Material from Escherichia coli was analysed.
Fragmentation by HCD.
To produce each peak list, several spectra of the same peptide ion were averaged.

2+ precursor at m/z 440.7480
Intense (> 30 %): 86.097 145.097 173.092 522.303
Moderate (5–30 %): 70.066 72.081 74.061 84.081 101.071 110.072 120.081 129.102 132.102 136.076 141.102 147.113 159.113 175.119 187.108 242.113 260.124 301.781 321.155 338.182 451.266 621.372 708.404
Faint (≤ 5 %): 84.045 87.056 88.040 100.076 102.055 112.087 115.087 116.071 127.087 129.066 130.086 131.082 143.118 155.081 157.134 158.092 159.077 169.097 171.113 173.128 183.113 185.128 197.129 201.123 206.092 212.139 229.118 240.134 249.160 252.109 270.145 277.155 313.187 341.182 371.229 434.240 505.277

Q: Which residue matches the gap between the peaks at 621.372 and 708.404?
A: They sit 87.032 apart, and that matches serine (S) (residue mass 87.032).

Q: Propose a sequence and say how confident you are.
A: {"TASVALYR": 0.99}

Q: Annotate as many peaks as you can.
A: 175.119 is y1; 338.182 is y2; 451.266 is y3; 522.303 is y4; 621.372 is y5; 708.404 is y6; 173.092 is b2; 260.124 is b3; 158.092 is y1-NH3; 321.155 is y2-NH3; 434.240 is y3-NH3; 505.277 is y4-NH3; 155.081 is b2-H2O; 242.113 is b3-H2O; 341.182 is b4-H2O; 74.061 is a1; 145.097 is a2; 131.082 is int(AS-CO); 143.118 is int(VA-CO); 157.134 is int(AL-CO); 159.077 is int(AS); 159.113 is int(SV-CO); 169.097 is int(SV-H2O); 171.113 is int(VA); 185.128 is int(AL); 187.108 is int(SV); 249.160 is int(LY-CO); 277.155 is int(LY); 371.229 is int(SVAL); 72.081 is V immonium; 86.097 is L/I immonium; 112.087 is R-NH3 immonium; 136.076 is Y immonium